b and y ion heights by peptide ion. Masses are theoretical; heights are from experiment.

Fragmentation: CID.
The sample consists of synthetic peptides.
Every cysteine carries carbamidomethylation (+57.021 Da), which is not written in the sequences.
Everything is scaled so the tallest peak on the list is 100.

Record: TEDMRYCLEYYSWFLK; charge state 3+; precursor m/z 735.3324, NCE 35
231.098 3 b2
260.197 1 y2
297.176 1 y4^2
317.137 1 b5^2
346.124 2 b3
398.668 1 b6^2
407.265 6 y3
422.224 3 y6^2
477.165 1 b4
478.684 4 b7^2
503.755 8 y7^2
535.226 13 b8^2
568.277 2 y8^2
593.345 13 y4
599.747 43 b9^2
624.819 5 y9^2
633.266 7 b5
680.377 31 y5
681.279 44 b10^2
704.834 7 y10^2
762.810 13 b11^2
786.366 4 y11^2
796.329 4 b6
806.326 10 b12^2
843.440 43 y6
864.416 4 y12^2
929.936 14 y13^2
956.360 8 b7
972.900 4 b14^2
987.450 100 y14^2
1006.503 38 y7
1051.971 2 y15^2
1069.444 12 b8
1135.546 17 y8
1198.487 9 b9
1248.630 4 y9
1361.550 2 b10
1408.661 1 y10
1524.613 1 b11
1611.645 1 b12

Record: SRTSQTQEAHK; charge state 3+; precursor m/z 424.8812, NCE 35
147.113 9 y1
216.614 9 b4^2
284.172 11 y2
331.167 100 b6^2
345.188 23 b3
355.209 14 y3
357.182 13 y6^2
395.196 51 b7^2
432.220 10 b4
459.717 3 b8^2
484.251 40 y4
495.236 5 b9^2
560.279 38 b5
612.310 37 y5
661.326 11 b6
713.358 18 y6
789.385 3 b7
841.416 4 y7

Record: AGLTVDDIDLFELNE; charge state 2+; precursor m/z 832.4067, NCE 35
242.150 1 b3
262.103 9 y2
343.198 1 b4
375.187 11 y3
442.266 3 b5
504.230 54 y4
557.293 3 b6
651.298 58 y5
672.320 4 b7
764.383 12 y6
785.404 26 b8
879.409 25 y7
900.431 16 b9
992.494 3 y8
1013.515 60 b10
1107.520 3 y9
1160.583 100 b11
1222.547 7 y10
1289.626 30 b12
1321.616 1 y11
1402.710 19 b13
1422.663 1 y12
1516.753 4 b14
1535.748 1 y13

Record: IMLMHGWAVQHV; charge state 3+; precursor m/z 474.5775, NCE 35
241.640 1 y4^2
245.132 12 b2
255.145 2 y2
277.158 1 y5^2
342.172 6 b6^2
358.216 6 b3
370.198 2 y6^2
383.204 3 y3
398.709 3 y7^2
435.212 8 b7^2
467.238 5 y8^2
482.272 1 y4
489.256 1 b4
520.264 1 b9^2
532.758 13 y9^2
553.309 4 y5
584.294 3 b10^2
589.300 100 y10^2
626.315 1 b5
652.823 36 b11^2
654.821 58 y11^2
683.337 1 b6
739.389 1 y6
796.410 2 y7
869.416 1 b7
933.469 1 y8
940.453 1 b8
1064.509 1 y9

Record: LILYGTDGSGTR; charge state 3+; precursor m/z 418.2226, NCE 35
167.098 1 y3^2
175.119 3 y1
210.614 1 y4^2
227.175 57 b2
239.124 1 y5^2
276.167 1 y2
333.188 6 y3
340.259 17 b3
347.162 4 y7^2
375.672 10 y8^2
420.220 1 y4
457.204 12 y9^2
477.242 4 y5
503.323 7 b4
513.746 100 y10^2
560.344 3 b5
570.288 4 y11^2
592.269 3 y6
661.392 2 b6
693.316 2 y7
750.338 2 y8
776.419 2 b7
833.440 1 b8
977.494 1 b10

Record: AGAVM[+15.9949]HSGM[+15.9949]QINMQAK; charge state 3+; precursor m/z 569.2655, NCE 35
200.103 12 b3
218.150 10 y2
239.128 2 y4^2
292.136 1 b6^2
296.150 1 y5^2
299.171 8 b4
335.652 2 b7^2
346.208 4 y3
364.163 4 b8^2
416.721 7 y7^2
437.681 22 b9^2
446.207 20 b5
477.249 91 y4
490.239 18 y8^2
501.710 45 b10^2
518.749 12 y9^2
558.252 44 b11^2
583.266 8 b6
591.292 92 y5
615.274 12 b12^2
630.795 22 y11^2
670.298 6 b7
680.794 20 b13^2
704.312 100 y12^2
704.376 100 y6
727.319 9 b8
744.823 12 b14^2
753.847 79 y13^2
780.342 21 b15^2
789.365 48 y14^2
817.876 18 y15^2
832.435 17 y7
874.355 6 b9
979.470 1 y8
1002.413 3 b10
1036.491 1 y9
1115.497 1 b11
1123.523 1 y10
1229.540 1 b12
1360.581 1 b13

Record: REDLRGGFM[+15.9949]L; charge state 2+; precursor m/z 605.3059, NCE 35
279.137 2 y2
286.151 6 b2
335.685 4 b5^2
364.196 2 b6^2
392.707 2 b7^2
401.178 100 b3
405.221 1 y7^2
466.241 6 b8^2
483.227 4 y4
514.262 3 b4
527.255 1 y9^2
539.759 13 b9^2
540.249 14 y5
670.363 4 b5
696.350 5 y6
727.385 1 b6
784.406 1 b7
809.434 63 y7
924.461 4 y8
931.474 1 b8
1053.503 3 y9
1078.510 1 b9

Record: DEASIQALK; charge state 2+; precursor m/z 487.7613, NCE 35
147.113 4 y1
230.150 1 y4^2
245.077 54 b2
260.197 5 y2
316.114 19 b3
330.208 1 y6^2
331.234 11 y3
365.727 2 y7^2
403.146 10 b4
430.248 2 y8^2
459.293 19 y4
516.230 3 b5
572.377 19 y5
644.289 4 b6
659.409 50 y6
715.326 4 b7
730.446 100 y7
828.410 12 b8
859.488 1 y8

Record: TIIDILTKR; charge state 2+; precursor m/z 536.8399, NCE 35
175.119 7 y1
215.139 25 b2
259.176 1 y4^2
303.214 4 y2
315.719 9 y5^2
328.223 3 b3
373.232 5 y6^2
404.262 19 y3
429.774 100 y7^2
443.250 13 b4
486.316 9 y8^2
517.346 30 y4
556.334 4 b5
630.430 29 y5
669.418 2 b6
745.457 45 y6
770.466 1 b7
858.541 69 y7
898.561 2 b8
971.625 1 y8

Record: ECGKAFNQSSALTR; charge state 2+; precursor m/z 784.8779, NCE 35
276.167 7 y2
290.081 4 b2
347.102 2 b3
389.251 8 y3
404.176 1 b7^2
438.730 1 y8^2
460.288 9 y4
468.206 1 b8^2
475.197 4 b4
512.265 1 y9^2
546.234 9 b5
547.320 18 y5
555.238 1 b10^2
611.831 15 y11^2
634.352 35 y6
640.341 44 y12^2
647.298 5 b12^2
693.302 11 b6
720.357 53 y13^2
762.410 28 y7
807.345 3 b7
876.453 54 y8
935.404 3 b8
1022.436 2 b9
1023.522 81 y9
1094.559 100 y10
1109.468 2 b10
1180.505 2 b11
1222.654 2 y11
1279.675 8 y12
1293.589 3 b12
1394.637 3 b13